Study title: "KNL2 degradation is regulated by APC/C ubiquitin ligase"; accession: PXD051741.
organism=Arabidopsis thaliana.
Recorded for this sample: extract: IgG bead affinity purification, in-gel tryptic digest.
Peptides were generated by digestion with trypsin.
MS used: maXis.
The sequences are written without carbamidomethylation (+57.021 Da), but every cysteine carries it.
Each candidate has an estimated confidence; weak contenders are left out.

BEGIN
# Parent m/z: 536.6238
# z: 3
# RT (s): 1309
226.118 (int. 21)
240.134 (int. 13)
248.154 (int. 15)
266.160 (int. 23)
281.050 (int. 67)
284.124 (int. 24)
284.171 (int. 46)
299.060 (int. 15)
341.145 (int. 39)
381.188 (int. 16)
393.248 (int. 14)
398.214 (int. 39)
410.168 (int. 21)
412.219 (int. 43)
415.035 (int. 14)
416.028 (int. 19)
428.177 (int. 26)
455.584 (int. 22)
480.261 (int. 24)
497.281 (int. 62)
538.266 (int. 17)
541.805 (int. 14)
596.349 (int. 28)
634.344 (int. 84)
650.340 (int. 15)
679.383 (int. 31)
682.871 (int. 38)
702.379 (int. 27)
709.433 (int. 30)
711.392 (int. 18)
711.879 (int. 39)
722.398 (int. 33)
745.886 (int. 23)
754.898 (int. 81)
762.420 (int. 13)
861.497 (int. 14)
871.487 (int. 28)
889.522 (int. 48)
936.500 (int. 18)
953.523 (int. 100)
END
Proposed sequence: VSGPGEKPM[+15.9949]IVVNHK
Est. probability: 99%
PTMs: oxidation on M9; Theoretical neutral mass: 1606.8501 Da; Bonds covered: 9 of 14; Cleavage: one end was not made by the enzyme
Labelled peaks: 226.118 -> b_3-H2O; 266.160 -> y_2-H2O; 284.124 -> int(PGE); 284.171 -> y_2; 341.145 -> int(GPGE); 381.188 -> y_3-NH3; 398.214 -> y_3; 412.219 -> int(PGEK); 455.584 -> y_12^3; 480.261 -> y_4-NH3; 497.281 -> y_4; 596.349 -> y_5; 634.344 -> y_11^2; 682.871 -> y_12^2; 702.379 -> y_13-H2O^2; 709.433 -> y_6; 745.886 -> y_14-H2O^2; 754.898 -> y_14^2; 889.522 -> y_8-CH4SO; 936.500 -> y_8-NH3; 953.523 -> y_8